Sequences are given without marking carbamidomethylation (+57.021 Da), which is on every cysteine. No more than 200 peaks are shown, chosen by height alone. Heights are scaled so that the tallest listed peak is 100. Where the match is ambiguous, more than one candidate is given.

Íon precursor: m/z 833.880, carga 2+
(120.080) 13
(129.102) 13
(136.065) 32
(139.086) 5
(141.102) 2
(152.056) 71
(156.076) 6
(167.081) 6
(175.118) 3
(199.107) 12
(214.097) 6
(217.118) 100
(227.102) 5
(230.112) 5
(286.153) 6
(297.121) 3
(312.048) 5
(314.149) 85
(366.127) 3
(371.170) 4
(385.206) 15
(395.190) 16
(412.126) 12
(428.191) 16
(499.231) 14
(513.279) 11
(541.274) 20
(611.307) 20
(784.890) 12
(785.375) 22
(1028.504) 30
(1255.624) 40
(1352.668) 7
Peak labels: 217.118 -> y2; 385.206 -> y4; 611.307 -> y6; 1028.504 -> y10; 1255.624 -> y13; 412.126 -> b3; 199.107 -> y2-H2O; 167.081 -> b2-H3PO4; 314.149 -> b3-H3PO4; 371.170 -> b4-H3PO4; 428.191 -> b5-H3PO4; 541.274 -> b6-H3PO4; 1352.668 -> b14-H3PO4; 784.890 -> precursor-H3PO4^2; 227.102 -> internal PE; 395.190 -> internal PEPA; 120.080 -> F immonium
Ranking: {"S[+79.9663]PFGGLGTMKPEPAPT": "99%"}
PTMs: phosphorylation on S1 | Chemical formula: C71H112N17O25PS | Theoretical neutral mass: 1665.7474 Da | Share of listed intensity explained: 67% | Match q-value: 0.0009 | From protein: Trinucleotide repeat-containing gene 18 protein (TNRC18, O15417) | Protein positions: 611-626 | Protein's organism: Homo sapiens | Neutral mass: 1665.745 Da

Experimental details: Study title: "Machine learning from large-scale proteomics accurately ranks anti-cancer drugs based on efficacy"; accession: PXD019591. Source organism: Homo sapiens. Recorded for this sample: material: cancer cell line. Proteins were digested with trypsin. Data were collected on Q Exactive Plus.